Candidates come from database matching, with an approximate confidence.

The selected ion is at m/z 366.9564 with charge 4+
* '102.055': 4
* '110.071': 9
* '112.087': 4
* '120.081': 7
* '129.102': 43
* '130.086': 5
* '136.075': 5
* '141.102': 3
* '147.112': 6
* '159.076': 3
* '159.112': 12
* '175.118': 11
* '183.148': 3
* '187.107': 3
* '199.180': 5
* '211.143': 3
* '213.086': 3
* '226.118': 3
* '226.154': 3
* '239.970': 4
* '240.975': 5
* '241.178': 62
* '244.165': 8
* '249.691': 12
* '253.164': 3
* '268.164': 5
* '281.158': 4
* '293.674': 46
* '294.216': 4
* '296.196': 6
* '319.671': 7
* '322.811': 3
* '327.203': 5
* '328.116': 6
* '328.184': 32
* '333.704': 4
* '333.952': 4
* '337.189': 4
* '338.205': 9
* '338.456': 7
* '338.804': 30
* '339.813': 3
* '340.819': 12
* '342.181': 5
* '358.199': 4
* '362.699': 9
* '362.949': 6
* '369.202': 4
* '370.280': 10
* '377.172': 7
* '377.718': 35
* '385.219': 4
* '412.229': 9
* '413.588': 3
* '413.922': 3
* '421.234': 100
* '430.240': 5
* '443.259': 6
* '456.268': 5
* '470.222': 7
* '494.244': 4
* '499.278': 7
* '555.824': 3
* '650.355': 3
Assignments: y1 = 175.12, y5++ = 293.67, y6++ = 377.17, y8++ = 470.22, b2++ = 129.10, b3 = 370.28, y6-H3PO4++ = 328.18, y7-H3PO4++ = 377.72, y8-H3PO4++ = 421.23, y10-H3PO4++ = 499.28, y11-H3PO4++ = 555.82, p-NH3++++ = 362.70, VS-CO internal = 159.11, VS internal = 187.11, PSRA internal = 412.23, immonium R-NH3 = 112.09, p-NH3++++ 13C = 362.95
Proposed sequence: KKLGVSVS(ph)PSRAR
Conf.: 98%
Modifications: phosphorylation on S8
Elemental formula: C59H110N21O20P
Share of listed intensity explained: 52%
Taxon: Mus musculus
Measured neutral mass: 1463.796 Da

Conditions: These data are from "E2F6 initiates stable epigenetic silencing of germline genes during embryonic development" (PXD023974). Sample species: Mus musculus. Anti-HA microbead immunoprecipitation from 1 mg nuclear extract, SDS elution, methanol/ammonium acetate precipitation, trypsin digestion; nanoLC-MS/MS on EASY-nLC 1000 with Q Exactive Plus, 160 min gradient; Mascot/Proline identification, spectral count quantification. Recorded for this sample: strain: E14TG2a embryonic stem cells; material: nuclear extract; genotype: 3xHA-E2F6 expressing; treatment: anti-HA immunoprecipitation. Note that the instrument was Q Exactive Plus.